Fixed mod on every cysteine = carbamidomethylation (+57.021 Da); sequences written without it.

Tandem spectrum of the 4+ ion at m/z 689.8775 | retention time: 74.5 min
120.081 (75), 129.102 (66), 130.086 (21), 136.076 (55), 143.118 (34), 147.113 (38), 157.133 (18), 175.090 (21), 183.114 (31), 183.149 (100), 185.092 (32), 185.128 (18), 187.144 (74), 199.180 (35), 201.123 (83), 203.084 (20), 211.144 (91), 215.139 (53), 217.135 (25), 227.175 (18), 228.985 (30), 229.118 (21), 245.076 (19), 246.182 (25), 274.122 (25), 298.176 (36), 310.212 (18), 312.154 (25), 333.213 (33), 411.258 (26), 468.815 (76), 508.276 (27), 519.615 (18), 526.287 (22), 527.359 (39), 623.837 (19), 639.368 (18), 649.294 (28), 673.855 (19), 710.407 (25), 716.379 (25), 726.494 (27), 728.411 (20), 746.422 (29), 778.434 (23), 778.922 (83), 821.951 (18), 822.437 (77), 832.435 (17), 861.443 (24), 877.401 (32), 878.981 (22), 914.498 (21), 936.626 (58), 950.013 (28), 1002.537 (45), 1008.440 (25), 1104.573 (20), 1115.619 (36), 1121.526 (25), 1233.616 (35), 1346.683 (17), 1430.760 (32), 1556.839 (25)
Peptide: EVTLTIAMAAISPLIEDKNHYISVK
Estimated confidence: strong, 90%
Modified residues: none | Molecular formula: C124H206N30O38S | Calculated monoisotopic mass: 2755.4830 Da | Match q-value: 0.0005 | Order not fixed by the main ion series: E1-V2, T3-A7, M8-I11, P13-N19, H20-I22
Peaks accounted for:
m/z 129.102: y(1)-H2O
m/z 130.086: y(1)-NH3
m/z 136.076: immonium Y
m/z 147.113: y(1)
m/z 201.123: a(2)
m/z 215.139: y(4)-NH3++
m/z 229.118: b(2)
m/z 246.182: y(2)
m/z 274.122: int. AMA
m/z 298.176: int. ISP
m/z 312.154: b(3)-H2O
m/z 333.213: y(3)
m/z 411.258: int. ISPL
m/z 526.287: b(5)-H2O
m/z 639.368: b(6)-H2O
m/z 710.407: b(7)-H2O
m/z 728.411: b(7)
m/z 746.422: y(6)
m/z 778.434: y(13)++
m/z 821.951: y(14)++

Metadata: Experimental condition: organism: Metallosphaera javensis; material: whole cells; treatment: none (host monoculture). The enzyme used for digestion was trypsin. Fragment spectra were generated by HCD and measured on Orbitrap Exploris 480.